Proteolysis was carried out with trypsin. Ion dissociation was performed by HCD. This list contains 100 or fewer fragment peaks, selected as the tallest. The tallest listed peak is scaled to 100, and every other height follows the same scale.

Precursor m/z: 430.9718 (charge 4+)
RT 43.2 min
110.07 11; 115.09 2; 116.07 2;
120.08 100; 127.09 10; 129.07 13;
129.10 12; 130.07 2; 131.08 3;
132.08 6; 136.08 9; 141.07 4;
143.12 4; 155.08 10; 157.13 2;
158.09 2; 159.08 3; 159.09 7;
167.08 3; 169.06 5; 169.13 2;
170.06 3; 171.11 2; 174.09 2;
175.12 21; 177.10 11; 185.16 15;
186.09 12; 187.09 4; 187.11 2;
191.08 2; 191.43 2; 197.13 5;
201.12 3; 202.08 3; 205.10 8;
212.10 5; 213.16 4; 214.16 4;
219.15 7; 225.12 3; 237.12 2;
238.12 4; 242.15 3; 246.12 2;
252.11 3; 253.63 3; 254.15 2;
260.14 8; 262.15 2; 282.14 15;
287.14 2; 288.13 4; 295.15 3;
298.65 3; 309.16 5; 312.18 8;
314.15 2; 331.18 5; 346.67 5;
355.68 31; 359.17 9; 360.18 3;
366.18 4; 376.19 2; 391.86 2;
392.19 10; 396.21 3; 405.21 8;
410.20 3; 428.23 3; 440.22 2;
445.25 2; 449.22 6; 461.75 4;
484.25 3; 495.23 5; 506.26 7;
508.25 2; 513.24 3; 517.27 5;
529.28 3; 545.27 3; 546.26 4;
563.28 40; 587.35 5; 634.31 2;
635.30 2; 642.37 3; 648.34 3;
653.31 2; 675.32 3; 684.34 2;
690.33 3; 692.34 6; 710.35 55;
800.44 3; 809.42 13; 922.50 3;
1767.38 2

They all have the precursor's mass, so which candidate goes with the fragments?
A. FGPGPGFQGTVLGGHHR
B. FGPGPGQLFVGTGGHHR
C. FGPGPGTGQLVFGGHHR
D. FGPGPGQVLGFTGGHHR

C, which is FGPGPGTGQLVFGGHHR. A count of matched b and y ions gives 10 for A, 11 for B, 16 for C and 10 for D.

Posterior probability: 99%
Fragment assignments: immonium H at 110.07, immonium F at 120.08, internal GP-CO at 127.09, internal GT-CO at 131.08, internal GT-H2O at 141.07, internal GP at 155.08, y1-NH3 at 158.09, internal GT at 159.08, y1 at 175.12, a2 at 177.10, internal LV-CO at 185.16, internal GQ at 186.09, b2-H2O at 187.09, b2 at 205.10, internal GPG at 212.10, internal LV at 213.16, internal QL-CO at 214.16, y3++ at 225.12, internal QL at 242.15, internal GGH at 252.11, y4++ at 253.63, y5++ at 282.14, internal TGQ at 287.14, y2-NH3 at 295.15, internal GPGP at 309.16, y2 at 312.18, a4 at 331.18, y6++ at 355.68, b4 at 359.17, y7++ at 405.21, y8++ at 461.75, b6-H2O at 495.23, y4 at 506.26, b6 at 513.24, y9-NH3++ at 517.27, y5-NH3 at 546.26, y5 at 563.28, y6 at 710.35, y7 at 809.42, y8 at 922.50